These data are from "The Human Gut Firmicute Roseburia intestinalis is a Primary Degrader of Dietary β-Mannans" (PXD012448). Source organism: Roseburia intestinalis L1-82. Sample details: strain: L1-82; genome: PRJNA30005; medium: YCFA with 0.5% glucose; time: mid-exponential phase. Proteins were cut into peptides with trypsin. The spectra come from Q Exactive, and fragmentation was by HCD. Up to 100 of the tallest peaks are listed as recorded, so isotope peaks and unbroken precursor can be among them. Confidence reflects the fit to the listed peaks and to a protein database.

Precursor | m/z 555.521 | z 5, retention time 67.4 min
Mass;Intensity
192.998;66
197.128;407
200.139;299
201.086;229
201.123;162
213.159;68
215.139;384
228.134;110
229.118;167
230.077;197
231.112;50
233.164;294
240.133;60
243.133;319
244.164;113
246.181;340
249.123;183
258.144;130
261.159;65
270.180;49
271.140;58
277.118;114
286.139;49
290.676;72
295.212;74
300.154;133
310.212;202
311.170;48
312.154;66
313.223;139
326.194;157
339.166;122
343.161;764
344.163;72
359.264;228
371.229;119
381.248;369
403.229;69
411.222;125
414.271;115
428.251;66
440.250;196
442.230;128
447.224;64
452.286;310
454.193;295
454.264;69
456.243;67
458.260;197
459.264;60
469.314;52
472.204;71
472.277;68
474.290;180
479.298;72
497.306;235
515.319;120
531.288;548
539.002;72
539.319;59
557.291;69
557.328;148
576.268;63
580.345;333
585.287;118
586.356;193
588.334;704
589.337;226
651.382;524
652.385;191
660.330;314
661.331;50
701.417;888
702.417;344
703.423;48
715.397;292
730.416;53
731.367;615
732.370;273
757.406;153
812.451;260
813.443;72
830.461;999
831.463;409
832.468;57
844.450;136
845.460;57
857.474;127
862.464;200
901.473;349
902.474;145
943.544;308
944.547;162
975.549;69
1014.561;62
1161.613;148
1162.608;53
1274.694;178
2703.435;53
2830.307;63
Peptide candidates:
1) AKLTTAEFIDAIKELSVLELNDLVK (prob. 99%)
Mods: none
Elemental formula: C126H213N29O40
Monoisotopic mass: 2772.5525 Da
Intensity explained: 49%
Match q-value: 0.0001
Precursor neutral mass: 2772.569 Da
Stretches of unproven order: A1-K2, D10-A11, K13-V17, V24-K25
Annotated peaks:
830.461: y7
701.417: y6
343.161: int(LND)
588.334: y5
831.463: y7 iso1
702.417: y6 iso1
246.181: y2
943.544: y8
200.139: b2
715.397: b7
812.451: y7-H2O
497.306: b5-H2O
359.264: y3
589.337: y5 iso1
862.464: b8
458.260: int(KELS)
586.356: b6
474.290: y4
1274.694: b12
944.547: y8 iso1
1161.613: b11
313.223: b3
844.450: b8-H2O
300.154: int(IDA)
442.230: int(NDLV)
857.474: b16-H2O(2+)
515.319: b5
371.229: int(IKE)
414.271: b4
295.212: b3-H2O
344.163: int(LND) iso1
472.204: int(ELND)
975.549: b9
472.277: y8(2+)
456.243: int(LNDL)
428.251: int(DAIK)
447.224: int(FIDA)
459.264: int(KELS) iso1
832.468: y7 iso2
845.460: b8-H2O iso1
1162.608: b11 iso1
703.423: y6 iso2